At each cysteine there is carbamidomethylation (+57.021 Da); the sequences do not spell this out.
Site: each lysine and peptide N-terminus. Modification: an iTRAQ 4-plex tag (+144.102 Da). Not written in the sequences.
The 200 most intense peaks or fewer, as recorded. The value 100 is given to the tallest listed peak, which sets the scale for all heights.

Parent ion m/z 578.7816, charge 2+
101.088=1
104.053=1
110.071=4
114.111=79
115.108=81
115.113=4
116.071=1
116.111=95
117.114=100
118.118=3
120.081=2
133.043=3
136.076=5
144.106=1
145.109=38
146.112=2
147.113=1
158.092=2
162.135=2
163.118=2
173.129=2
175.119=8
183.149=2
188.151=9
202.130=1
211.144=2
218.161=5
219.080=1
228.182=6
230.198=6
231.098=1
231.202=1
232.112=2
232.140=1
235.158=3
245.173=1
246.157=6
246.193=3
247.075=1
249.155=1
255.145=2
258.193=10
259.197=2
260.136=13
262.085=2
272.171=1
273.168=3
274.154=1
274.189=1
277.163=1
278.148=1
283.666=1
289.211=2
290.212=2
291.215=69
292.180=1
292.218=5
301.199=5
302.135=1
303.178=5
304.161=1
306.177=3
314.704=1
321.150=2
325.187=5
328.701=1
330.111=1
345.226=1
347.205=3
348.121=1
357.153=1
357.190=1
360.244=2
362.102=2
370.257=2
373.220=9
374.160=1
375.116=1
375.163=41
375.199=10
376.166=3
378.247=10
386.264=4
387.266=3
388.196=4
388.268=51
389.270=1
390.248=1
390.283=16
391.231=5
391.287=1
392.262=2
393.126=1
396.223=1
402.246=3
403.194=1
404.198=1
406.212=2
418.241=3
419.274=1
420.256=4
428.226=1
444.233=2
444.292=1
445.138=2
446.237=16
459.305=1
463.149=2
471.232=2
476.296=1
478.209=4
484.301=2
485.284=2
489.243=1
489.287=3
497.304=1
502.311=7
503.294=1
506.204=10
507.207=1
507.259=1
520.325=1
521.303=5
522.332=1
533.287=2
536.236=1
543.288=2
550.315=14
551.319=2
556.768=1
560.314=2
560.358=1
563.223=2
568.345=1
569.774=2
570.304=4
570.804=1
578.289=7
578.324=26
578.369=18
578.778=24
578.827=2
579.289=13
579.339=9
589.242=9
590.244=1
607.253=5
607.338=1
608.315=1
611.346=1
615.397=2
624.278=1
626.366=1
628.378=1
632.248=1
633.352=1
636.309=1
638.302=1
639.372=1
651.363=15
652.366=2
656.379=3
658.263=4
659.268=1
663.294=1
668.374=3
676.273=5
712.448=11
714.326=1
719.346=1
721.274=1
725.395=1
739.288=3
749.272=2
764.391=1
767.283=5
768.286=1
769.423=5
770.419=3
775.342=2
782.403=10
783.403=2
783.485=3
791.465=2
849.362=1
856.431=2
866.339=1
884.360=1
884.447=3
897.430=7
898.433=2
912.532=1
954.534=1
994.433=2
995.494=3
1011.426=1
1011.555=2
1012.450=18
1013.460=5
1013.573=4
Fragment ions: 291.215 y1; 390.283 y2; 550.315 y3; 651.363 y4; 782.403 y5; 897.430 y6; 260.136 b1; 375.163 b2; 506.204 b3; 607.253 b4; 767.283 b5; 274.189 y1-NH3; 533.287 y3-NH3; 633.352 y4-H2O; 764.391 y5-H2O; 357.153 b2-H2O; 589.242 b4-H2O; 749.272 b5-H2O; 232.140 a1; 478.209 a3; 739.288 a5; 569.774 precursor-H2O++; 330.111 internal-DMT-H2O; 348.121 internal-DMT; 375.116 internal-MTC-H2O; 393.126 internal-MTC; 104.053 imm(M); 133.043 imm(C(cam)); 145.109 whole tag; 114.111 reporter ion; 115.108 reporter ion; 115.113 reporter ion; 116.111 reporter ion; 117.114 reporter ion; 118.118 reporter ion isotope; 146.112 whole tag isotope; 292.218 y1 isotope; 376.166 b2 isotope; 391.287 y2 isotope; 507.207 b3 isotope; 551.319 y3 isotope; 590.244 b4-H2O isotope; 652.366 y4 isotope; 768.286 b5 isotope; 783.403 y5 isotope; 898.433 y6 isotope
Proposed peptides:
1) DDMTCVK: 0.99
Mods: only the fixed ones | Molecular formula: C41[13C]6H81N11[15N]2O16S2 | Monoisotopic mass: 1155.5508 Da | Bonds covered: 6 of 6 | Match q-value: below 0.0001 | Taxon: Mus musculus

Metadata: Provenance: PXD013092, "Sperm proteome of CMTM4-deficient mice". The specimen is from Mus musculus. Digestion of the proteins employed trypsin. Mass spectrometer: Q Exactive.